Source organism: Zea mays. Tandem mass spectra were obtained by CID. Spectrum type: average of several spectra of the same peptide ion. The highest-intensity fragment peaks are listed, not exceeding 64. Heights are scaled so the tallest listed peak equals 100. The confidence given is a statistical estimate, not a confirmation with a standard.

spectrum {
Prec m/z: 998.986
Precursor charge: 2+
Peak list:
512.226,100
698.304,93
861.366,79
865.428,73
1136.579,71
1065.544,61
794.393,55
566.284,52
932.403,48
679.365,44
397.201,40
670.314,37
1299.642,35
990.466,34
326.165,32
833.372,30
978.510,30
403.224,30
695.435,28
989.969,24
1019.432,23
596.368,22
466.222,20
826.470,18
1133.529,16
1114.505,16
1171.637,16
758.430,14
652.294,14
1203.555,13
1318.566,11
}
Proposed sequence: PDLADWYASLADLYQQK, 99%
Mods: none
Molecular formula: C92H133N21O29
Calculated monoisotopic mass: 1995.9578 Da
Explained intensity: 87%
Assignments: 403.22 (y3); 566.28 (y4); 679.37 (y5); 794.39 (y6); 865.43 (y7); 978.51 (y8); 1065.54 (y9); 1136.58 (y10); 1299.64 (y11); 326.17 (b3); 397.20 (b4); 512.23 (b5); 698.30 (b6); 861.37 (b7); 932.40 (b8); 1019.43 (b9); 1203.56 (b11); 1318.57 (b12); 1114.51 (b10-18); 670.31 (a6); 833.37 (a7); 989.97 (precursor-18^2+); 990.47 (precursor-17^2+)